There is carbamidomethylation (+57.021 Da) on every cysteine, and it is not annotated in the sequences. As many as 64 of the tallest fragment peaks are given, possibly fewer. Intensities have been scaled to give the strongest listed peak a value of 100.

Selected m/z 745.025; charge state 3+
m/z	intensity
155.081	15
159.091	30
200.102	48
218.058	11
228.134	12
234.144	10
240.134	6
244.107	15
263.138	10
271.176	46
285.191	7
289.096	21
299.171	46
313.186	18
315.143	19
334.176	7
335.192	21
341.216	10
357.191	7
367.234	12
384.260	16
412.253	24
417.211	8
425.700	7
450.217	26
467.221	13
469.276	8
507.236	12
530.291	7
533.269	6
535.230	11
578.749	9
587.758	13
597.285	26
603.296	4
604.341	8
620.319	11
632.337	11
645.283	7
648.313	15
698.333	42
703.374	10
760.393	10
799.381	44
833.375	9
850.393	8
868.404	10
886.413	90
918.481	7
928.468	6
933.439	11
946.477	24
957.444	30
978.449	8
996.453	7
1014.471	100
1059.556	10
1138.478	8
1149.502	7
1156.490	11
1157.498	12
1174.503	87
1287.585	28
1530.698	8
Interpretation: AGAVLGYAGWLCGASTTFDTSK
Chance of being right: 0.99
PTMs: only the fixed ones; Formula: C99H149N25O32S; Cleavages seen: 18 of 21; Organism: Nezara viridula; Observed mass: 2232.053 Da; Residues the ladder does not order: A1-A3, S21-K22
Fragment matches: 159.091 (immonium W); 200.102 (b3); 218.058 (int CG); 228.134 (int GAV); 234.144 (y2); 244.107 (int GW); 271.176 (a4); 289.096 (int CGA); 299.171 (b4); 315.143 (int AGW); 334.176 (int LGY); 335.192 (y3); 341.216 (int GAVL); 357.191 (int GWL); 384.260 (a5); 412.253 (b5); 450.217 (y4); 469.276 (b6); 578.749 (y11-H2O 2+); 587.758 (y11 2+); 597.285 (y5); 604.341 (a7); 632.337 (b7); 698.333 (y6); 703.374 (b8); 760.393 (b9); 799.381 (y7); 868.404 (y8-H2O); 886.413 (y8); 918.481 (a10); 928.468 (b10-H2O); 946.477 (b10); 957.444 (y9); 996.453 (y10-H2O); 1014.471 (y10); 1059.556 (b11); 1156.490 (y11-H2O); 1157.498 (y11-H2O iso1); 1174.503 (y11); 1287.585 (y12); 1530.698 (y14)

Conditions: The specimen is from Nezara viridula. Conditions of this sample: material: salivary glands; sex and stage: mature female; extract: soluble protein extract, trypsin digest. Proteins were subjected to digestion with trypsin. Instrument | Q Exactive Plus.